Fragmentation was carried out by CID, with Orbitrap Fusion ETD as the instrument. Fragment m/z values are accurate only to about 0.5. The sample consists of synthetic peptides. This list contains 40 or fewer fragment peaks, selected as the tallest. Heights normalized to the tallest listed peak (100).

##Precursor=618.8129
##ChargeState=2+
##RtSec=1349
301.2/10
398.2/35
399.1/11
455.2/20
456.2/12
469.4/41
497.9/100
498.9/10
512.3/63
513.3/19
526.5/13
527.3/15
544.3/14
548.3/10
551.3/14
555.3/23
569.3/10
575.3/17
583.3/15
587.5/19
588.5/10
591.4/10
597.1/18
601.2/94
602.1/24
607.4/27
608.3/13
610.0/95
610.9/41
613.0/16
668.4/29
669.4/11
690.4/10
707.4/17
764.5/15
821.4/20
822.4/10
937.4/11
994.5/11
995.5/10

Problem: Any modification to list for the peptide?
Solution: No, there is none to report.

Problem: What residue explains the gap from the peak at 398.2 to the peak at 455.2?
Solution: Gap of 57.0 observed, consistent with residue mass 57.0 for glycine (G).

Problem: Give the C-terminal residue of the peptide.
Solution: Lysine, symbol K.

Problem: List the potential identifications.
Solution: ELGPGDGVGGPPGK - 99%

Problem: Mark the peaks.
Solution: y3 301.2, y4 398.2, y5 455.2, y6 512.3, y8 668.4, y11 937.4, y11^2+ 469.4, y12 994.5, y12^2+ 497.9, b6 569.3, b6-H2O 551.3, b8-H2O 707.4, b10-H2O 821.4, p-H2O^2+ 610.0, y4 isotope 399.1, y6 isotope 513.3, y8 isotope 669.4

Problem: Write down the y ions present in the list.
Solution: y3, y4, y5, y6, y8, y11 and y12.

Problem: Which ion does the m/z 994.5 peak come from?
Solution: That peak, m/z 994.5, is y12: the last 12 residues (GPGDGVGGPPGK), charge 1+.

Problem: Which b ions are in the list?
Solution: b6.

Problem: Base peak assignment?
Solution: Peak at m/z 497.9, assigned y12^2+: the last 12 residues (GPGDGVGGPPGK), charge 2+.